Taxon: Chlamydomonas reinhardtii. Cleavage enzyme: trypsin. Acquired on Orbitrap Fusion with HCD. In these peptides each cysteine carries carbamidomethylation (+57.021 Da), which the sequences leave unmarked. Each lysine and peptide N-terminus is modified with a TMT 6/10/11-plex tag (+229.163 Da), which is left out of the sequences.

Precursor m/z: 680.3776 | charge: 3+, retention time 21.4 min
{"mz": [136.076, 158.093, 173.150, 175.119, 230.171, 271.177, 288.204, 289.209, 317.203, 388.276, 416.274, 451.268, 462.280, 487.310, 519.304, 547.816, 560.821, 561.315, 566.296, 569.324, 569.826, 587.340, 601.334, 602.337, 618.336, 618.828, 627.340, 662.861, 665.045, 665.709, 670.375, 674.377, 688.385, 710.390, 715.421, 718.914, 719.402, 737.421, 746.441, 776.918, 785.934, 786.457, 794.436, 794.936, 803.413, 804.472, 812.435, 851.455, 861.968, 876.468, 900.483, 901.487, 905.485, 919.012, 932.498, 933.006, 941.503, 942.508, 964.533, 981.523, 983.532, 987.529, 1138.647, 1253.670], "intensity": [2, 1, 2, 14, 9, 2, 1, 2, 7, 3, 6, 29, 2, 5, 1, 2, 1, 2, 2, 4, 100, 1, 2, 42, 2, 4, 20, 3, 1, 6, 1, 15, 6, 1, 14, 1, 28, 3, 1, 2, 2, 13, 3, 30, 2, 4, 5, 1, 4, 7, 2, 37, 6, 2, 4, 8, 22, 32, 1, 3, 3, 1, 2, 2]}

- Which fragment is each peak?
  {"y7++": 569.826, "b4": 602.337, "b7": 901.487, "b11++": 794.936, "y3": 451.268, "y10++": 719.402, "y8++": 627.340, "precursor-H2O+++": 674.377, "y1": 175.119, "b5": 715.421, "b6": 786.457, "intact tag": 230.171, "b13++": 933.006, "b12++": 876.468, "b1": 317.203, "b2": 416.274, "int N[Deamidated]TNK": 688.385, "b3": 487.310, "y12++": 812.435, "y13++": 861.968, "y8-NH3++": 618.828, "y9++": 662.861, "b10++": 737.421, "a2": 388.276, "y5++": 462.280, "y2-NH3": 271.177, "y11++": 776.918, "y7-NH3++": 561.315, "y8": 1253.670, "y4": 566.296, "b11-H2O++": 785.934, "immonium Y": 136.076, "y8-H2O++": 618.336, "y7": 1138.647, "a1": 289.209, "y7-H2O++": 560.821, "y10-H2O++": 710.390, "y1-NH3": 158.093, "y2": 288.204, "int NKD": 587.340, "y6++": 519.304}

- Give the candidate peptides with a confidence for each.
  SVADLAN[Deamidated]TNKDYLR (0.99)